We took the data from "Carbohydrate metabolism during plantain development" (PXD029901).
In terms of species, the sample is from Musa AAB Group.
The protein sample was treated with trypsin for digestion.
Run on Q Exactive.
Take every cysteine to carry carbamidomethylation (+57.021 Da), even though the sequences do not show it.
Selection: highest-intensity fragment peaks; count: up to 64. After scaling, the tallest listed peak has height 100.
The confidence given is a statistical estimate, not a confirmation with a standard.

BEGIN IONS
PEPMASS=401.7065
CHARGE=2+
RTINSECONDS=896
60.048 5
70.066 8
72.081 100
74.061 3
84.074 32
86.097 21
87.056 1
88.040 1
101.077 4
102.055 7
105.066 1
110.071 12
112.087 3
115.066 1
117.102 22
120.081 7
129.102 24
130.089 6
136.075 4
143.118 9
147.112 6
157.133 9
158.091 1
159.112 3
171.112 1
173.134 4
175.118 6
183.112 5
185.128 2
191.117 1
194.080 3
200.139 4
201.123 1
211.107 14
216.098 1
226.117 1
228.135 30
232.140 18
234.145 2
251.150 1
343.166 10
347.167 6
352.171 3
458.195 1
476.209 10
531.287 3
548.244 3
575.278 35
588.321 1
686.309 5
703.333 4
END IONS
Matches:
1. VQVEDGR | 0.99
Molecular formula: C32H55N11O13 | Precursor error: +0.5 ppm | Share of listed intensity explained: 55% | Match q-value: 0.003
Fragment matches:
* 72.081 = imm. V
* 88.040 = imm. D
* 102.055 = imm. E
* 112.087 = imm. R-NH3
* 158.091 = y1-NH3+
* 175.118 = y1+
* 200.139 = a2+
* 211.107 = b2-NH3+
* 228.135 = b2+
* 232.140 = y2+
* 343.166 = y6-H2O++
* 347.167 = y3+
* 352.171 = y6++
* 458.195 = y4-H2O+
* 476.209 = y4+
* 575.278 = y5+
* 686.309 = y6-NH3+
* 703.333 = y6+